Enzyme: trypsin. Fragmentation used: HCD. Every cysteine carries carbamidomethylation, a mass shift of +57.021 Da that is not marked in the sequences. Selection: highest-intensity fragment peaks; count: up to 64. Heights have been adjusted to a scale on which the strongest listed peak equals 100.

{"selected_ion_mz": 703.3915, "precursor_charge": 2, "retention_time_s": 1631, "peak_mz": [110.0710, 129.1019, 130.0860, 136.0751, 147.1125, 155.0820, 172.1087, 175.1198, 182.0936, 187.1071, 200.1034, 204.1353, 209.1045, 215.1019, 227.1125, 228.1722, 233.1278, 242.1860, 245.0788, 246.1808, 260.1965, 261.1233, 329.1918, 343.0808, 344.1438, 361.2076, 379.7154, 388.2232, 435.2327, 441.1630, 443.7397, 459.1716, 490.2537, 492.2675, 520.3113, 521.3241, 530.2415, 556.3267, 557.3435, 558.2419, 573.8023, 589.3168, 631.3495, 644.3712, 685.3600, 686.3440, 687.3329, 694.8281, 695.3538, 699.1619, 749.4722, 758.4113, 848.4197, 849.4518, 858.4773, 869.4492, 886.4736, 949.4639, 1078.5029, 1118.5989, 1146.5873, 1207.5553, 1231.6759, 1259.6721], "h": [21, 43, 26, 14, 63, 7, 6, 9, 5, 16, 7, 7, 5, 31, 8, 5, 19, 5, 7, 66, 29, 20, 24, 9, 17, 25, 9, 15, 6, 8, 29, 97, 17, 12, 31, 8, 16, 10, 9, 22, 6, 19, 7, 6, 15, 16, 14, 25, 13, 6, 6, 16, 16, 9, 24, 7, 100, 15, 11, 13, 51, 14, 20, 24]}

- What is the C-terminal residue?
  K, lysine.

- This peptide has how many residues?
  Residue count: 12.

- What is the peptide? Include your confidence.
  SRVTLSNQPYIK
How sure: almost certain

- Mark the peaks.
  y1-H2O = 129.1019; y1-NH3 = 130.0860; immonium Y = 136.0751; y1 = 147.1125; b2-NH3 = 227.1125; y2-H2O = 242.1860; y2 = 260.1965; b7++ = 379.7154; b8++ = 443.7397; b9++ = 492.2675; y4 = 520.3113; b5 = 557.3435; b10++ = 573.8023; y5-NH3 = 631.3495; b6 = 644.3712; b7 = 758.4113; y7 = 849.4518; a8 = 858.4773; b8-NH3 = 869.4492; b8 = 886.4736; a10 = 1118.5989; b10 = 1146.5873; a11 = 1231.6759; b11 = 1259.6721
Probably co-isolated: QAEETYENIPGR (2+, m/z 703.83): y1 = 175.1198; b2 = 200.1034; y3 = 329.1918; y6 = 685.3600; y7 = 848.4197; y10 = 1207.5553